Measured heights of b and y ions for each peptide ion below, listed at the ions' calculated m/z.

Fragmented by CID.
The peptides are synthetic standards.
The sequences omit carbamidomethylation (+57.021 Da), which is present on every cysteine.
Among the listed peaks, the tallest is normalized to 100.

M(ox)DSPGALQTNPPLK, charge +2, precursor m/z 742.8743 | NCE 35
[263.070,23.54] b2
[350.102,20.59] b3
[357.250,7.35] y3
[454.302,97.07] y4
[455.771,19.12] y8++
[504.176,2.94] b5
[568.345,60.30] y5
[575.213,10.30] b6
[611.843,55.86] y12++
[669.393,25.00] y6
[688.297,17.65] b7
[797.452,38.23] y7
[816.356,8.83] b8
[910.536,47.07] y8
[917.403,5.88] b9
[981.573,8.83] y9
[1031.446,52.93] b10
[1038.594,8.83] y10
[1128.499,2.94] b11
[1135.647,100.00] y11
[1222.679,8.83] y12
[1338.636,5.88] b13

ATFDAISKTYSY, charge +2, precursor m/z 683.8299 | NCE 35
[269.113,48.00] y2
[432.177,12.00] y3
[435.187,9.00] b4
[506.225,18.99] b5
[533.224,13.00] y4
[549.777,4.00] b10++
[593.293,38.99] b11++
[597.787,21.00] y10++
[619.309,37.99] b6
[648.311,2.00] y11++
[661.319,39.99] y5
[706.341,12.00] b7
[748.351,100.00] y6
[834.436,18.01] b8
[861.435,43.99] y7
[932.472,14.00] y8
[935.483,31.01] b9
[1047.499,10.00] y9
[1098.547,75.98] b10
[1185.579,33.01] b11
[1194.568,5.00] y10

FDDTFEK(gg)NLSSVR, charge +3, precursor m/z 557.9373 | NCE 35
[175.119,2.00] y1
[263.103,10.00] b2
[274.187,2.00] y2
[281.171,1.00] y5++
[361.219,17.00] y3
[378.130,8.00] b3
[448.251,100.00] y4
[459.262,16.00] y7++
[479.177,8.00] b4
[499.217,6.00] b7++
[523.783,8.00] y8++
[561.336,1.00] y5
[597.317,14.00] y9++
[612.780,20.00] b9++
[626.246,9.00] b5
[647.841,12.00] y10++
[656.296,3.00] b10++
[675.378,12.00] y6
[705.355,58.01] y11++
[755.288,12.00] b6
[762.868,15.00] y12++
[997.426,3.00] b7
[1111.469,2.00] b8